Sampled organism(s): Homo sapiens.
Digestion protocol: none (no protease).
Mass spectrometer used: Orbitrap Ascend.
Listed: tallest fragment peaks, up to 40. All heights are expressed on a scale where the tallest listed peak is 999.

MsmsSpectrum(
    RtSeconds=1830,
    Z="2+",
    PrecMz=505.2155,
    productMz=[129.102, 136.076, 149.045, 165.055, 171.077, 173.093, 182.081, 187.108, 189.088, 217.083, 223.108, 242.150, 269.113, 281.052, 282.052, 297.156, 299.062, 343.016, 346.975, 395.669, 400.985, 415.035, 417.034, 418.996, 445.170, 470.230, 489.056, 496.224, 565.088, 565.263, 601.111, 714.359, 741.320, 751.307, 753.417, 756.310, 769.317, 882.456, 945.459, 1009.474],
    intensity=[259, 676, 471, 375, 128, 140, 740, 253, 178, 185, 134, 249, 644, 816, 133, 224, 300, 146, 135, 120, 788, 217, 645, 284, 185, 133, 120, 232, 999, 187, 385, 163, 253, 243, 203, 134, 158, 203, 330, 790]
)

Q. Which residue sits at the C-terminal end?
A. Tyrosine, Y.

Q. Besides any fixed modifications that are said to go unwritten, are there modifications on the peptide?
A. No modifications to list.

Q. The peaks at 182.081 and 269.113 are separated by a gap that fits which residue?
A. The separation is 87.032, consistent with serine (S) at residue mass 87.032.

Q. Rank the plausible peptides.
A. SENNPAQSY
Match confidence: confident
Other contenders: none

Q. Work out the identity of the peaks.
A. {"immonium Y": 136.076, "y1": 182.081, "a2": 189.088, "b2": 217.083, "y2": 269.113, "internal PAQ": 297.156, "b4": 445.170, "y5": 565.263, "b7": 741.320}

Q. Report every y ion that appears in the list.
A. y1, y2 and y5.

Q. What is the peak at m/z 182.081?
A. That peak, m/z 182.081, is y1: the last residue (Y), charge 1+.

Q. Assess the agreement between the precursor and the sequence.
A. Calculated m/z 505.2147 implies an error of +1.6 ppm.